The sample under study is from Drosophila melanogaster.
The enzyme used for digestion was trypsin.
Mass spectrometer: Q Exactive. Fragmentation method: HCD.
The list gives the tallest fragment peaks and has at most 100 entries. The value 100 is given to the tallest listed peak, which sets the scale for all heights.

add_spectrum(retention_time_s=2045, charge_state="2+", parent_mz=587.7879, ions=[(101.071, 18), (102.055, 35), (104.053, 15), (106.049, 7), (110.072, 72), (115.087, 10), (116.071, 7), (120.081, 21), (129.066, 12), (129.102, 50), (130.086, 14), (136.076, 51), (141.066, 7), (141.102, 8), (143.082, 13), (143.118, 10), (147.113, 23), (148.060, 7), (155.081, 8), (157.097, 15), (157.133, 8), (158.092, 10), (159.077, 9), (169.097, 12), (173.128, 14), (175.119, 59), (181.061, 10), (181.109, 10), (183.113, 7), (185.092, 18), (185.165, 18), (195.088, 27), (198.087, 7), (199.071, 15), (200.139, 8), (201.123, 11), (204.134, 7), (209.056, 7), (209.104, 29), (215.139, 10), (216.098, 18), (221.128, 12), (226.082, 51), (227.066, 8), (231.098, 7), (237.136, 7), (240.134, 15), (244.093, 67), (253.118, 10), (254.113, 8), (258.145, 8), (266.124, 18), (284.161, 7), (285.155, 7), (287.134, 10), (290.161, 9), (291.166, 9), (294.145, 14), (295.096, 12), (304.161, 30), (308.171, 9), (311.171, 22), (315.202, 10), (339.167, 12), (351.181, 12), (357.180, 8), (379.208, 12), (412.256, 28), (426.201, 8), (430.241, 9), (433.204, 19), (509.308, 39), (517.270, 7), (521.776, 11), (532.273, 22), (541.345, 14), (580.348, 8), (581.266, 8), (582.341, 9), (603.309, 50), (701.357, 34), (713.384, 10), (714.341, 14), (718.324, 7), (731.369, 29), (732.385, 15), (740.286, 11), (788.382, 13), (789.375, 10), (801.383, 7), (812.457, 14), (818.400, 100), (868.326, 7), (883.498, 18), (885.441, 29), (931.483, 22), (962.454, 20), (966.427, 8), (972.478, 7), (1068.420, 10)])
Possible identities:
#1 ENISQAVEER (confidence 99%)
Modifications: none; Molecular formula: C47H79N15O20; Calculated monoisotopic mass: 1173.5626 Da; Matched intensity: 34%; Bond coverage: 8 of 9; Protein: Kinesin-like kinetochore motor protein CENP-meta (cmet, Q9NCG0); Residues: 1345-1354; Order taken from the database: E1-N2
Identified fragments: 175.119 -> y1, 304.161 -> y2, 433.204 -> y3, 532.273 -> y4, 603.309 -> y5, 731.369 -> y6, 818.400 -> y7, 931.483 -> y8, 244.093 -> b2, 357.180 -> b3, 158.092 -> y1-NH3, 287.134 -> y2-NH3, 714.341 -> y6-NH3, 226.082 -> b2-H2O, 227.066 -> b2-NH3, 339.167 -> b3-H2O, 426.201 -> b4-H2O, 102.055 -> a1, 216.098 -> a2, 101.071 -> Imm-Q